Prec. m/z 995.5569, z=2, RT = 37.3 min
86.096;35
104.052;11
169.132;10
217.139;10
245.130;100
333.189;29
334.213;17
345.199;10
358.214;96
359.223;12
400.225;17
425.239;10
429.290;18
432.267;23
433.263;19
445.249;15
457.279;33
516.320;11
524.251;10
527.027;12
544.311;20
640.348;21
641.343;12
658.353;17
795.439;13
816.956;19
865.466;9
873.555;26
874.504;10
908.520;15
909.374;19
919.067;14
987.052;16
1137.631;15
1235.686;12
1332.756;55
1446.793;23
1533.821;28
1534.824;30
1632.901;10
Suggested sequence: MLIVSNPVDILTYVVWK 99%
Modified residues: none
Matched intensity: 76%
Backbone bonds with an ion: 10 of 16
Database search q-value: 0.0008
Protein: L-lactate dehydrogenase (LDHC, A0A5F5PIH4)
Protein's organism: Equus caballus
Annotation: L/I immonium = 86.096; M immonium = 104.052; a(2) = 217.139; b(2) = 245.130; y(2) = 333.189; b(3) = 358.214; int(PVDI) = 425.239; a(4) = 429.290; y(3) = 432.267; b(4) = 457.279; a(5) = 516.320; b(5) = 544.311; b(6)-H2O = 640.348; b(6)-NH3 = 641.343; b(6) = 658.353; y(6) = 795.439; y(14)++ = 816.956; y(7) = 908.520; precursor-NH3++ = 987.052; y(10) = 1235.686; y(11) = 1332.756; y(12) = 1446.793; y(13) = 1533.821; y(13) M+1 = 1534.824; y(14) = 1632.901

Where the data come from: The sample analysed here came from Equus caballus. The proteins were cleaved with trypsin. Fragmentation technique: CID.